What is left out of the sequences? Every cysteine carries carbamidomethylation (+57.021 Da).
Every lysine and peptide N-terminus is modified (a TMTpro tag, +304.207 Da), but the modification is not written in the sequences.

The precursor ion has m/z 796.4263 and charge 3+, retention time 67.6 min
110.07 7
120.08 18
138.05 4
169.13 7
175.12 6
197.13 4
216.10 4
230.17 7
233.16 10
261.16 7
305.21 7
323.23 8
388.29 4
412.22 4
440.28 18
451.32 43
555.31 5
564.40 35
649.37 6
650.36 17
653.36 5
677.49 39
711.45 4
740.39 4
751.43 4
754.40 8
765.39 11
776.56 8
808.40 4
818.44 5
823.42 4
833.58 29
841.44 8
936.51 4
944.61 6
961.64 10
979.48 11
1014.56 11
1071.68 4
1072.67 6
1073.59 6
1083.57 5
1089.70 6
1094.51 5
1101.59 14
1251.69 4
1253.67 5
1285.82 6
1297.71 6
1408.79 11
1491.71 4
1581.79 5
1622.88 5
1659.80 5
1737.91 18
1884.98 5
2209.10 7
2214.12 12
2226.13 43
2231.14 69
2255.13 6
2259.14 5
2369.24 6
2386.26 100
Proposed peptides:
* PGLRPAPNSVDVDDFINTR | very likely, 90%
PTMs: only the fixed ones; Mass error: +0.2 ppm; Intensity explained: 17%; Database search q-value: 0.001; Source protein: Cadherin 11 (Cdh11, F1MAH6); Organism: Rattus norvegicus
Labelled peaks: 120.08 is imm(F) | 175.12 is y1 | 305.21 is whole tag | 650.36 is y5 | 711.45 is b4-NH3 | 765.39 is y6 | 979.48 is y8 | 1094.51 is y9 | 1408.79 is b11 | 1491.71 is y13 | 1622.88 is b13 | 1659.80 is y15 | 1737.91 is b14 | 1884.98 is b15

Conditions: The sample analysed here came from Rattus norvegicus. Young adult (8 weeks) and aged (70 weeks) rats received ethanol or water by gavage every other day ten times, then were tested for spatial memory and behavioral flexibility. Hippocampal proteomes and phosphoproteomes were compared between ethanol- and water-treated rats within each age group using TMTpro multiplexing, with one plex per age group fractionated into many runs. Conditions of this sample: material: hippocampus; time: young adult (8 weeks old at start); tmt mix: ethanol gavage and water gavage rats; fraction: 23. The protease used was trypsin. Measurements were performed with Q Exactive HF as the instrument.